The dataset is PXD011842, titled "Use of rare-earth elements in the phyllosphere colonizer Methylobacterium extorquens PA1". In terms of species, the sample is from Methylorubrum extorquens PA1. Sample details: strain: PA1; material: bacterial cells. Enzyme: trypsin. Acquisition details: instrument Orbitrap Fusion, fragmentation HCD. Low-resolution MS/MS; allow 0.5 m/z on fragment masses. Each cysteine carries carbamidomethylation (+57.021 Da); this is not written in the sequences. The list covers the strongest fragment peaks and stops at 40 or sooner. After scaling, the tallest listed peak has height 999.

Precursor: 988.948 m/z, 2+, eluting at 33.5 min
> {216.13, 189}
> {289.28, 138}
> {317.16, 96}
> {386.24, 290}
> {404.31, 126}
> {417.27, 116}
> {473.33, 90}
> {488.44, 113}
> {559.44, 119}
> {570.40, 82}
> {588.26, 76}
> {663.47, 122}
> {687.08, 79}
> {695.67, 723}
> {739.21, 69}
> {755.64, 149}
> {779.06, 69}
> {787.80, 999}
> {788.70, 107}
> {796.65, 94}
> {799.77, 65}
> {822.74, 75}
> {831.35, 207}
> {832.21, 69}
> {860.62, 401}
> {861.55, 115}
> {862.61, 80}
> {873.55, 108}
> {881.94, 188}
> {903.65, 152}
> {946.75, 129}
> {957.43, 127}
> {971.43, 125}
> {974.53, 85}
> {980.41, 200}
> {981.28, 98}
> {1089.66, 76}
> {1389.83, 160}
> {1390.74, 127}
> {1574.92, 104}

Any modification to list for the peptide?
Yes. Modification list: oxidation on M14.

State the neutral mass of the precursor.
Computed: 1975.881 Da. Method: (m/z − 1.00728) × 2.

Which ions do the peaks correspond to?
216.13 is b2; 289.28 is y2 or a3; 317.16 is b3; 386.24 is b4-H2O; 404.31 is b4; 417.27 is y3; 473.33 is a5; 488.44 is y4; 559.44 is y5; 570.40 is b6-H2O; 588.26 is b6; 695.67 is y13^2+; 739.21 is y14^2+; 787.80 is y15^2+; 831.35 is y16^2+; 860.62 is y8; 861.55 is y8 M+1; 957.43 is y9-NH3; 974.53 is y9; 980.41 is prec-H2O^2+; 1089.66 is a11; 1389.83 is y13; 1390.74 is y13 M+1

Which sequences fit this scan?
  SQTSPSPGFNNPGM(+15.99)AAQNR | very high

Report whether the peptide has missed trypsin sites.
The peptide contains none.